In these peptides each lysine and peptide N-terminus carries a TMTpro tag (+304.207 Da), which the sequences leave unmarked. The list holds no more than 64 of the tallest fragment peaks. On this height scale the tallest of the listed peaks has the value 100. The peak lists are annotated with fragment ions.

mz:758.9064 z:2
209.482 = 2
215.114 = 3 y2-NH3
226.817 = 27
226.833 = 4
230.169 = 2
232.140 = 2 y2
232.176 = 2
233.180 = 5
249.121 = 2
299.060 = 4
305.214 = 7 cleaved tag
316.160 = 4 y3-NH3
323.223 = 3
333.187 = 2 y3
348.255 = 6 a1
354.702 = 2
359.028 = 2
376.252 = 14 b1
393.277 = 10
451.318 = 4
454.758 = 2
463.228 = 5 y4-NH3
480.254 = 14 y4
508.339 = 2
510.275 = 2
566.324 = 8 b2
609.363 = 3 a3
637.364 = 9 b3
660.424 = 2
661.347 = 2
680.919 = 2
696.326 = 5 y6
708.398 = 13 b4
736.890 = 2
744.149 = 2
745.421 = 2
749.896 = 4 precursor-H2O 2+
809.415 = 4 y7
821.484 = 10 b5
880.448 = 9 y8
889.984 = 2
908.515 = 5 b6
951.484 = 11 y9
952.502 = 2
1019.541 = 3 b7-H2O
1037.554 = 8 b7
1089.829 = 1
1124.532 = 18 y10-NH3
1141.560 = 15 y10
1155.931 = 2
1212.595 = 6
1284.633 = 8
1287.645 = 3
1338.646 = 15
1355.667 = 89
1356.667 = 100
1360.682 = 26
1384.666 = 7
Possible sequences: {"AW(+3.99)AALSEFTGR": "90%"}
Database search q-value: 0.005 | Residues whose order the peaks leave open: G10-R11

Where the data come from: Digested with trypsin. Spectra from Orbitrap Fusion Lumos.